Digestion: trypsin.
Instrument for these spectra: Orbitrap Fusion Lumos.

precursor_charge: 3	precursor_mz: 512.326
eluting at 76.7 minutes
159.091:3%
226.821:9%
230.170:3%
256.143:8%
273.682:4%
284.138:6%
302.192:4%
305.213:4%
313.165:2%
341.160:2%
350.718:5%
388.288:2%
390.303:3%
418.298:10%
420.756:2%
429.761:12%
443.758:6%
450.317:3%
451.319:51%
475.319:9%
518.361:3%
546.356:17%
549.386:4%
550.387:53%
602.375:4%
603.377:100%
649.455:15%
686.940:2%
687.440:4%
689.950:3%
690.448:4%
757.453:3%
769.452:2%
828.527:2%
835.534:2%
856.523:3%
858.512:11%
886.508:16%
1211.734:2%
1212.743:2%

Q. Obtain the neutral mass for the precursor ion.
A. 1533.956 Da, i.e. (m/z − 1.00728) × 3.

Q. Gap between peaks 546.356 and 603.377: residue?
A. Gap of 57.021 observed, consistent with residue mass 57.021 for glycine (G).

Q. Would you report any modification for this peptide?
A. Yes, it bears a TMTpro tag on the N-terminus and a TMTpro tag on K9.

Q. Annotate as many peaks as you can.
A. 159.091 W immonium; 256.143 int(PW-CO); 284.138 int(PW); 305.213 whole tag; 341.160 int(GPW); 390.303 a1; 418.298 b1; 451.319 y1; 475.319 b2; 518.361 a3; 546.356 b3; 550.387 y2; 603.377 b4; 649.455 y3; 835.534 y4; 858.512 a6; 886.508 b6

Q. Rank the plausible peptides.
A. (+304.21)-IGAGPWVVK(+304.21)
Estimated confidence: very strong

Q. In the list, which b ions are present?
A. b1, b2, b3, b4 and b6.

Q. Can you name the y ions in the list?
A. y1, y2, y3 and y4.